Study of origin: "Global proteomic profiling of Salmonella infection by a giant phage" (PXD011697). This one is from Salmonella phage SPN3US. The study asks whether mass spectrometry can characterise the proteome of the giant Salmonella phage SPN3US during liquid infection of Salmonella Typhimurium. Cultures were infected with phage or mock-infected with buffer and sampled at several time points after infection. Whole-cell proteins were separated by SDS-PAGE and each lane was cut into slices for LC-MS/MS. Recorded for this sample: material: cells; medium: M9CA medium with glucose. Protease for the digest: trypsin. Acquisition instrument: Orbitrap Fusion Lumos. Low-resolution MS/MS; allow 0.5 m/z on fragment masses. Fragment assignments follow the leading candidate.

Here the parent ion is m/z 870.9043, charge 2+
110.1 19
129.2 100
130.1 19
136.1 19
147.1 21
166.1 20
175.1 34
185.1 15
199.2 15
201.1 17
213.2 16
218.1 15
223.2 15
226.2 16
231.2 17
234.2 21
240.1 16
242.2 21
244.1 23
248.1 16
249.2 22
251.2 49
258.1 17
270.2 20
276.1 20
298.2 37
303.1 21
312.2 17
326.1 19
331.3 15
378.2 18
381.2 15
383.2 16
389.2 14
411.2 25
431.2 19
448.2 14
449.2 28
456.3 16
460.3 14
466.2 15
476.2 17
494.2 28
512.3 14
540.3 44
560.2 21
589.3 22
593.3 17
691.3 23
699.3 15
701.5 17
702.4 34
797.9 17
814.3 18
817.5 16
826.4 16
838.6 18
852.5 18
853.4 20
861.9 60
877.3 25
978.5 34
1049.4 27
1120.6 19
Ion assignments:
y1+ 175.1
y2+ 303.1
y4+ 560.2
y5+ 691.3
y6+ 877.3
y7+ 978.5
y8+ 1049.4
y9+ 1120.6
b2+ 276.1
b2-H2O+ 258.1
a2+ 248.1
a5+ 593.3
prec-H2O++ 861.9
Putative peptide: KFSEEAATWMQEQR
Posterior probability: 99%
Modifications: none
Precursor mass error: +0.2 ppm
Intensity explained: 23%
Cleavages seen: 9 of 13
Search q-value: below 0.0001
Neutral mass: 1739.794 Da
Order not shown by the fragments: K1-F2, S3-E5, Q11-E12